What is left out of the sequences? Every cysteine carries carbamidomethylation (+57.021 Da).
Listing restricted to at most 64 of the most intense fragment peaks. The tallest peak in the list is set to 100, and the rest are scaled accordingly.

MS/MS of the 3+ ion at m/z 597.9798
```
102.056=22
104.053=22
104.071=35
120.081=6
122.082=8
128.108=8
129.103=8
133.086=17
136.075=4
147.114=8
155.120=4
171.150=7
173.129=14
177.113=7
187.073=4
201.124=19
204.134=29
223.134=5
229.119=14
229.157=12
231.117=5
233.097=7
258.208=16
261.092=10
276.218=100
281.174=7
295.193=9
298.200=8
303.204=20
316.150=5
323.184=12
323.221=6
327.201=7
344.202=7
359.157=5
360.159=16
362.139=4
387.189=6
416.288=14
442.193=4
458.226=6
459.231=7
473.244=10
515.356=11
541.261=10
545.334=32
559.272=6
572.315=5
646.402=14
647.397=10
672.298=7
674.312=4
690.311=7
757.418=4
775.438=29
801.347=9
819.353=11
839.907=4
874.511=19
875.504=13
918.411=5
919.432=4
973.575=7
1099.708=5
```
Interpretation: VTDAATMEVVEMVLVGK
Conf.: 99%
Not ruled out: n/a
PTMs: none; Molecular formula: C77H134N18O26S2; Monoisotopic mass: 1790.9158 Da; Matched intensity: 47%; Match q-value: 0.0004; Protein match: acetylglutamate kinase (AXG93_2752s1960, A0A176VTP7); Location: 152-168; Protein's organism: Marchantia polymorpha; Measured neutral mass: 1790.918 Da; Stretches of unproven order: V1-T2
Interpreted peaks:
* 775.438 = y7
* 204.134 = y2
* 102.056 = imm. E
* 104.053 = imm. M
* 303.204 = y3
* 874.511 = y8
* 201.124 = b2
* 360.159 = internal MEV
* 416.288 = y4
* 646.402 = y6
* 173.129 = a2
* 515.356 = y5
* 819.353 = b8
* 473.244 = internal EMVL
* 541.261 = b6-H2O
* 801.347 = b8-H2O
* 129.103 = y1-H2O
* 147.114 = y1
* 344.202 = internal MVL
* 459.231 = internal MEVV
* 690.311 = b7
* 672.298 = b7-H2O
* 973.575 = y9
* 559.272 = b6
* 458.226 = b5
* 387.189 = b4
* 359.157 = internal TDAA
* 316.150 = b3
* 362.139 = internal TME
* 757.418 = y7-H2O

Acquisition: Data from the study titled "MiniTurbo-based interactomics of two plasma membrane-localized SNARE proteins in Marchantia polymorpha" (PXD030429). The sample was taken from Marchantia polymorpha. The protease used was trypsin. Run on Q Exactive, fragmented with HCD.